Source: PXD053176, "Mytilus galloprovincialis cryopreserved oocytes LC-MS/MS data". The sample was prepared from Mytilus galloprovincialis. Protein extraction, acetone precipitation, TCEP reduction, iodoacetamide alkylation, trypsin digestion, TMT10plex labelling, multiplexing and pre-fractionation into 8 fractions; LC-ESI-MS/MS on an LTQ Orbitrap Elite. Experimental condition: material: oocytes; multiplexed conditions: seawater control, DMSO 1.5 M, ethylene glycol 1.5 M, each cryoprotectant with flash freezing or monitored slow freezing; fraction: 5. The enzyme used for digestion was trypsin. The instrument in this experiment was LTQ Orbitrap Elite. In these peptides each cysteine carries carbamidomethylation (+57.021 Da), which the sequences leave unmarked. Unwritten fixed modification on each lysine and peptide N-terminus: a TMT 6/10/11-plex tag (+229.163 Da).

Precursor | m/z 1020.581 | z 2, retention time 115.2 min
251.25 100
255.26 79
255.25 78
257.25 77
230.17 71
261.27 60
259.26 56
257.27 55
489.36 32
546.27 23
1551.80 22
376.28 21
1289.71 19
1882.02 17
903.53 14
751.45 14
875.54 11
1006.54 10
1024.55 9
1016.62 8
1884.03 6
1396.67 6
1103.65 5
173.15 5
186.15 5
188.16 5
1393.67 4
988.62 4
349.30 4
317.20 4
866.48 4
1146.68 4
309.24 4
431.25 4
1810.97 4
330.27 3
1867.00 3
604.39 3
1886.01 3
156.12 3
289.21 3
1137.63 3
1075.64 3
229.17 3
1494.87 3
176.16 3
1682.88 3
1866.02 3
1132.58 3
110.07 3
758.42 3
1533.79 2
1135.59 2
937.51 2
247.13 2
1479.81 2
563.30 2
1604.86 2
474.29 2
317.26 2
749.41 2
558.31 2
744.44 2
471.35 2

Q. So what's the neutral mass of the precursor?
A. With 1.00728 as the proton mass, (m/z − 1.00728) × 2 = 2039.147 Da.

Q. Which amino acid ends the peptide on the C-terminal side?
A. K, lysine.

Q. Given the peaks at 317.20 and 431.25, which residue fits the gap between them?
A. The gap comes to 114.05. The residue that fits is asparagine (N), residue mass 114.04.

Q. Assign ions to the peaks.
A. [(230.17, "cleaved tag"), (289.21, "a1+"), (317.20, "b1+"), (376.28, "y1+"), (431.25, "b2+"), (471.35, "y2-H2O+"), (489.36, "y2+"), (546.27, "b3+"), (604.39, "y3+"), (751.45, "y4+"), (866.48, "y5+"), (875.54, "a4+"), (903.53, "b4+"), (937.51, "y6+"), (988.62, "a5+"), (1006.54, "y7-H2O+"), (1016.62, "b5+"), (1024.55, "y7+"), (1103.65, "b6+"), (1137.63, "y8+"), (1289.71, "b8+"), (1533.79, "b10-H2O+"), (1551.80, "b10+")]

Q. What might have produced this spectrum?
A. SNDKLSADFDIK (very high)

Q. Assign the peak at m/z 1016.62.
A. The ion at m/z 1016.62 is b5+, corresponding to the first 5 residues (SNDKL), charge 1+.

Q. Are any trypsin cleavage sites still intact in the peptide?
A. Total missed: 1 (after K4).

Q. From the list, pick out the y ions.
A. y1, y2, y3, y4, y5, y6, y7 and y8.